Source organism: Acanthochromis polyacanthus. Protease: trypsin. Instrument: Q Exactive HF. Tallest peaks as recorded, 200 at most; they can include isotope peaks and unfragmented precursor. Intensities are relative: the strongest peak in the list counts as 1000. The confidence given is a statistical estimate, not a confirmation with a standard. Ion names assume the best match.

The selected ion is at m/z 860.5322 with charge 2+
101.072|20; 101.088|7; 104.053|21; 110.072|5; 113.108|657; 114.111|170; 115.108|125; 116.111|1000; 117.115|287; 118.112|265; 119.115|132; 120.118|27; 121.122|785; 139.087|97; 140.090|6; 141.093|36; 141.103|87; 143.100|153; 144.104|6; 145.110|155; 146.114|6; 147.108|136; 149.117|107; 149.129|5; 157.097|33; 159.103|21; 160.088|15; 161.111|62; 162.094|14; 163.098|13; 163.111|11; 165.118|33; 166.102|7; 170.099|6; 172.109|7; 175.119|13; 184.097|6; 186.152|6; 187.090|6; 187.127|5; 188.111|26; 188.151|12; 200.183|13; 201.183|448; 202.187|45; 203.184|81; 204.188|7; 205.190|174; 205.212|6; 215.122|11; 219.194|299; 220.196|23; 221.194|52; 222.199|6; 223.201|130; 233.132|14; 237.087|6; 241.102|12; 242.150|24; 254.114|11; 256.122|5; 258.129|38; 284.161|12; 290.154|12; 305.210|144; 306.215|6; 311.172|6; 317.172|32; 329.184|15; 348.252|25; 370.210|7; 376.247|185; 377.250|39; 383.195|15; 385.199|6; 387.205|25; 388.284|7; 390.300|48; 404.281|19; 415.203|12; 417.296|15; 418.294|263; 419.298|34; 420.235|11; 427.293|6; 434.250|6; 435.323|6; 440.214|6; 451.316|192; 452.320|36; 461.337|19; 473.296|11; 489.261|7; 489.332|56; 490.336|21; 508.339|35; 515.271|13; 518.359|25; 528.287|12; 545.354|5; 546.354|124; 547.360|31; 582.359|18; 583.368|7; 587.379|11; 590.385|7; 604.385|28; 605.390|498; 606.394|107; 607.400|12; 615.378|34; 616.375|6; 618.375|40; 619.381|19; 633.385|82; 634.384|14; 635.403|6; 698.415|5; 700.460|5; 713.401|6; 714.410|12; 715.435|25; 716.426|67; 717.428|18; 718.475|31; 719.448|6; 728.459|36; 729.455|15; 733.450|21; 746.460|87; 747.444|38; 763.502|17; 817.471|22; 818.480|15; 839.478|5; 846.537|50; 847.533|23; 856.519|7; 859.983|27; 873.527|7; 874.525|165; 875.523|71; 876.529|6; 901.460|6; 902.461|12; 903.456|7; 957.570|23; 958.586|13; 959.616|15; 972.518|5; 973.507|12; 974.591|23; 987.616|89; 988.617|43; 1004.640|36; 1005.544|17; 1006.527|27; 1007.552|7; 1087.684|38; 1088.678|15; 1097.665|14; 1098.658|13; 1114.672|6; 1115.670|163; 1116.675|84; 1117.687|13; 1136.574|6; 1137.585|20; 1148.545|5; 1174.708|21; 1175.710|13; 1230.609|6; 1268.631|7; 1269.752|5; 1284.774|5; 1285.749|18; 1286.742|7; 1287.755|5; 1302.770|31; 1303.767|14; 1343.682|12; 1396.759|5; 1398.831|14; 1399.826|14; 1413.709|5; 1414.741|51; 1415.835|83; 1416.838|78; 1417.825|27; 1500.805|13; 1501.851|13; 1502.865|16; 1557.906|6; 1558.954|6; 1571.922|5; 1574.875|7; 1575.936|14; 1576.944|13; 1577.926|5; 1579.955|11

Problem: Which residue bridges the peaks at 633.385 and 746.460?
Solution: The residue matching the gap of 113.075 is leucine or isoleucine (L/I), residue mass 113.084.

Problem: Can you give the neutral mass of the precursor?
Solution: 1719.050 Da, from (m/z − 1.00728) × 2.

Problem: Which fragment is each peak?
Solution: y1 451.316 | y2 508.339 | y3 605.390 | y4 733.450 | y5 846.537 | y6 974.591 | y7 1087.684 | y8 1174.708 | y9 1302.770 | b1 418.294 | b2 546.354 | b3 633.385 | b4 746.460 | b5 874.525 | b6 987.616 | b7 1115.670 | b9 1269.752 | y3-H2O 587.379 | y4-H2O 715.435 | y4-NH3 716.426 | y6-NH3 957.570 | y9-NH3 1285.749 | b3-H2O 615.378 | b4-H2O 728.459 | b5-H2O 856.519 | b7-H2O 1097.665 | a1 390.300 | a2 518.359 | a4 718.475 | a6 959.616 | internal QSL-H2O 311.172 | internal QSL 329.184 | internal QLQ 370.210 | imm. Q 101.072 | intact tag 305.210 | reporter ion 113.108 | reporter ion 114.111 | reporter ion 115.108 | reporter ion 116.111 | reporter ion 117.115 | reporter ion 118.112 | reporter ion 119.115 | reporter ion 120.118 | reporter ion 121.122 | intact tag M+1 306.215 | b1 M+1 419.298 | y1 M+1 452.320 | b2 M+1 547.360 | y3 M+1 606.394 | y3 M+2 607.400 | b3 M+1 634.384 | y4-NH3 M+1 717.428 | b4-H2O M+1 729.455 | y5 M+1 847.533 | b5 M+1 875.523 | b5 M+2 876.529 | b6 M+1 988.617 | y7 M+1 1088.678 | b7 M+1 1116.675 | b7 M+2 1117.687 | y8 M+1 1175.710 | y9-NH3 M+1 1286.742 | y9-NH3 M+2 1287.755 | y9 M+1 1303.767

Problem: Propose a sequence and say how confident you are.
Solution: (itraq8)-LQSLQLQPGK(itraq8) [confident]